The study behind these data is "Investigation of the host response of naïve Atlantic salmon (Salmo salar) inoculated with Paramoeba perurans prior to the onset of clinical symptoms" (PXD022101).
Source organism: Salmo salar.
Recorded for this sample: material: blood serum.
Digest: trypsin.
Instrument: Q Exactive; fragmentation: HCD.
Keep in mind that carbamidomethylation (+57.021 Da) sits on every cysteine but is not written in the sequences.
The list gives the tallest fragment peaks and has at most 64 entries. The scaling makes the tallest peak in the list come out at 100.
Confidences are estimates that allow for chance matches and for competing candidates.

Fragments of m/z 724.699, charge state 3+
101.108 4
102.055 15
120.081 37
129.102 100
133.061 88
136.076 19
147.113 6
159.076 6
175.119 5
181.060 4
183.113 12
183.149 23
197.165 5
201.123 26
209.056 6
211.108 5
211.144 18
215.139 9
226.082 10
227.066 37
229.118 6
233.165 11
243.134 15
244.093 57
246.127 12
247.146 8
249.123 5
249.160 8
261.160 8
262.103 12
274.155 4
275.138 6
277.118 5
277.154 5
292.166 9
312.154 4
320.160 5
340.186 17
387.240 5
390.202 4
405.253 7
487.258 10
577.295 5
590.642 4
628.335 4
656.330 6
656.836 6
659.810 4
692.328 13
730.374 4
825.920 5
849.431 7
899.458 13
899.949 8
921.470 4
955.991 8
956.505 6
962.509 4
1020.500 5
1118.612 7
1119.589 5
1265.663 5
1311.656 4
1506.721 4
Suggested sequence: KYLGDDTKDFKPLEFLEN
Conf.: 99%
Close rivals: none
Modifications: none | Formula: C100H150N22O32 | Theoretical neutral mass: 2171.0787 Da | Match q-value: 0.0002 | Protein: C3/C5 convertase (LOC106563698, A0A1S3L2E5) | Residues: 756-773 | Species: Salmo salar
Ion assignments: 133.061 y_1 +N, 262.103 y_2 +E, 292.166 b_2 +KY, 405.253 b_3 +L, 577.295 b_5 +GD, 692.328 b_6 +D, 921.470 b_8 +TK, 1311.656 b_11 +DFK, 656.330 b_11(2+), 825.920 b_14(2+) +PLE, 899.458 b_15(2+) +F, 955.991 b_16(2+) +L, 244.093 y_2-18, 1119.589 y_9-17, 274.155 b_2-18, 275.138 b_2-17, 387.240 b_3-18, 101.108 a_1, 183.149 int(PL-28), 211.144 int(PL), 215.139 int(LE-28), 233.165 int(FL-28), 243.134 int(LE), 249.123 int(EF-28), 249.160 int(YL-28), 261.160 int(FL), 277.118 int(EF), 277.154 int(YL), 340.186 int(PLE), 390.202 int(LEF), 487.258 int(PLEF), 102.055 imm(E), 120.081 imm(F), 136.076 imm(Y), 656.836 b_11(2+) iso1